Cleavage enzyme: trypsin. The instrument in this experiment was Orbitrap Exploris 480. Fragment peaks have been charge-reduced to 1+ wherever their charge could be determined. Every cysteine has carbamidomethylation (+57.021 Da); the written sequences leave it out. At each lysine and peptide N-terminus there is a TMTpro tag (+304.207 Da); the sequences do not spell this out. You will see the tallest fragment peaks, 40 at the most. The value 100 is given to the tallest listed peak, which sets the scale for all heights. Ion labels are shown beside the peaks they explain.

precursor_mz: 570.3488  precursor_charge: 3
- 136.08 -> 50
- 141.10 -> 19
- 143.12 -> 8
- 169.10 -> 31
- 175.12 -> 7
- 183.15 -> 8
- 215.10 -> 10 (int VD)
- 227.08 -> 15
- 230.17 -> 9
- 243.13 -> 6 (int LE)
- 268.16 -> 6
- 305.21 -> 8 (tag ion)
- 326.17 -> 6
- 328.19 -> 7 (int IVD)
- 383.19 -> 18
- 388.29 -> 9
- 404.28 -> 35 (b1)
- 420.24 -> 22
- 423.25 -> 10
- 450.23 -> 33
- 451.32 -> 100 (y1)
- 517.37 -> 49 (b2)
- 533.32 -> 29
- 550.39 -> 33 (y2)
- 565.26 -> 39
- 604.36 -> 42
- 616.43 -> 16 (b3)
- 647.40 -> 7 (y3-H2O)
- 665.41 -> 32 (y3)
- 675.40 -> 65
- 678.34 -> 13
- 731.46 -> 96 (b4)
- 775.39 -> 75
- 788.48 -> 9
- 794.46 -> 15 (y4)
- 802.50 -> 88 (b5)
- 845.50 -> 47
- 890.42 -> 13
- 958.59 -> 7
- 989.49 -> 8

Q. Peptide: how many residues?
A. The peptide has 10 residues.

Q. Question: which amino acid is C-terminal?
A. That is lysine (K).

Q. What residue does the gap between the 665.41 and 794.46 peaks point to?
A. Peak-to-peak difference 129.05; matches glutamate (E), residue mass 129.04.

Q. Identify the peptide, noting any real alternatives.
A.
#1 VIVDALEDVK | 99%

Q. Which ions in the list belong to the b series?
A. b1, b2, b3, b4 and b5.